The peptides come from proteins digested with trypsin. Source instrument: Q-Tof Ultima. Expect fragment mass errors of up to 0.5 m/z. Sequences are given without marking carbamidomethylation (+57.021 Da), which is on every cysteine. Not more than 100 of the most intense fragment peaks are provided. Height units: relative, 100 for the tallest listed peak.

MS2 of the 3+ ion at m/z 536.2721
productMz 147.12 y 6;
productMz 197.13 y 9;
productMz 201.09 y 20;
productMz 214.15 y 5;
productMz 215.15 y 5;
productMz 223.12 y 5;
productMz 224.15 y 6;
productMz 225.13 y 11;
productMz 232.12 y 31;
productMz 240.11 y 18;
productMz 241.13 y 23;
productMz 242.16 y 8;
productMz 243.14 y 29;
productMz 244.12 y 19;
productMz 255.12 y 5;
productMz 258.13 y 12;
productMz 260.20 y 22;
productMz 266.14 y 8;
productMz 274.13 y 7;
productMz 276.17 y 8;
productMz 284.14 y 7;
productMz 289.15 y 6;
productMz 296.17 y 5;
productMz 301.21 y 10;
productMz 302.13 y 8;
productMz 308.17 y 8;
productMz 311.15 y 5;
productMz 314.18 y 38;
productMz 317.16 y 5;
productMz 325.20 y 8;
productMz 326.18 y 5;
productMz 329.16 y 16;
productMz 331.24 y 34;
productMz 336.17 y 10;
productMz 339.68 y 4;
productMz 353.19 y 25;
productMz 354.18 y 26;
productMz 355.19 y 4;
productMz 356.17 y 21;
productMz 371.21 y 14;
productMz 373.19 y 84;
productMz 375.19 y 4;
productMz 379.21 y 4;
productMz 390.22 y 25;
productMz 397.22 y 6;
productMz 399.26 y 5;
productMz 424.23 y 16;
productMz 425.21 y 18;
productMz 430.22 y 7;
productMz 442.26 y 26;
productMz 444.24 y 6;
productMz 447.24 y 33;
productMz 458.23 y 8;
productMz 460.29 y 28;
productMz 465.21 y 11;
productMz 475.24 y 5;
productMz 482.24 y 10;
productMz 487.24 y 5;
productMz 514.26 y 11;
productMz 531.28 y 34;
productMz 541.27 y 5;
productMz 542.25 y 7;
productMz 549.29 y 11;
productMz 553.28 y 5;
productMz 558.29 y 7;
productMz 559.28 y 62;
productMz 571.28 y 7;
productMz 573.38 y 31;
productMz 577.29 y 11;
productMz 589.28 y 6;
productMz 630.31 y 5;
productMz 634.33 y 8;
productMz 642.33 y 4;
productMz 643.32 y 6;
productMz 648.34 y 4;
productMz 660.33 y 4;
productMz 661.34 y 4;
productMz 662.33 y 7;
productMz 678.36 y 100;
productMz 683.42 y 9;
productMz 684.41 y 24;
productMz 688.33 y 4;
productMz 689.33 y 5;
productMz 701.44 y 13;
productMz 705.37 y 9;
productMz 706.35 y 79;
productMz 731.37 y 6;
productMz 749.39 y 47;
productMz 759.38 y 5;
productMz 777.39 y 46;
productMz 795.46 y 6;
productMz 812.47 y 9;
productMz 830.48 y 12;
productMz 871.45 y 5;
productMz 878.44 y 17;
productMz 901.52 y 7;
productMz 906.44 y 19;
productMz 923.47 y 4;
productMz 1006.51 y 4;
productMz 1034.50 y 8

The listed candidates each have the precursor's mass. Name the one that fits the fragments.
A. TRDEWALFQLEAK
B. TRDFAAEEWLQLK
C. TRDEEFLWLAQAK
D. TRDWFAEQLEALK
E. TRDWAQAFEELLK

D.

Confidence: 99%
Ions assigned:
147.12 → y1
240.11 → b2-H2O
241.13 → b2-NH3
243.14 → y2-NH3
258.13 → b2
260.20 → y2
314.18 → y3-NH3
331.24 → y3
356.17 → b3-NH3
373.19 → b3
442.26 → y4-H2O or y8-H2O^2
460.29 → y4
541.27 → b4-H2O
542.25 → b4-NH3
559.28 → b4
573.38 → y5
678.36 → a5
683.42 → y6-H2O
684.41 → y6-NH3
688.33 → b5-H2O
689.33 → b5-NH3
701.44 → y6
706.35 → b5
759.38 → b6-H2O
777.39 → b6
812.47 → y7-H2O
830.48 → y7
901.52 → y8
906.44 → b7
1034.50 → b8